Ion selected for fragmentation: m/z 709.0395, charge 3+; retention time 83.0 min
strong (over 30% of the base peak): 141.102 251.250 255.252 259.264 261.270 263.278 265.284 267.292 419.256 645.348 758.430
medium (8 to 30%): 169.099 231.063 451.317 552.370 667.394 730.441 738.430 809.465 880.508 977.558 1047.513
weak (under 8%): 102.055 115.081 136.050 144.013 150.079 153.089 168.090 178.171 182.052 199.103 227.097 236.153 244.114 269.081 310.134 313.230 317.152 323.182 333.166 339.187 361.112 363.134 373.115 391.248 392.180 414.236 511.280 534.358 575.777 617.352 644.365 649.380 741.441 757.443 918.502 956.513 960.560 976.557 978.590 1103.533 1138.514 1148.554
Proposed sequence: [TMTpro]-NPELC[Carbamidomethyl]ETPAAADTK[TMTpro]
Chance of being right: 99%
Elemental formula: C78[13C]14H151N19[15N]4O31S
Precursor error: -2.4 ppm
Explained intensity: 29%
Bond coverage: 11 of 13
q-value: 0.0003
From protein: UBX domain-containing protein 4 (Ubxn4, G3GZQ8)
Protein positions: 150-163
Peak annotations: y1 451.317, y2 552.370, y3 667.394, y4 738.430, y5 809.465, y6 880.508, y7 977.558, b1 419.256, b3 645.348, b4 758.430, b6 1047.513, b7 1148.554, y2-H2O 534.358, y3-H2O 649.380, a3 617.352, a4 730.441, immonium E 102.055

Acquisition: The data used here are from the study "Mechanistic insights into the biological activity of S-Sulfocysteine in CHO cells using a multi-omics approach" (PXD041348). The sample derives from Cricetulus griseus. Proteolysis was carried out with trypsin. Run on timsTOF Pro.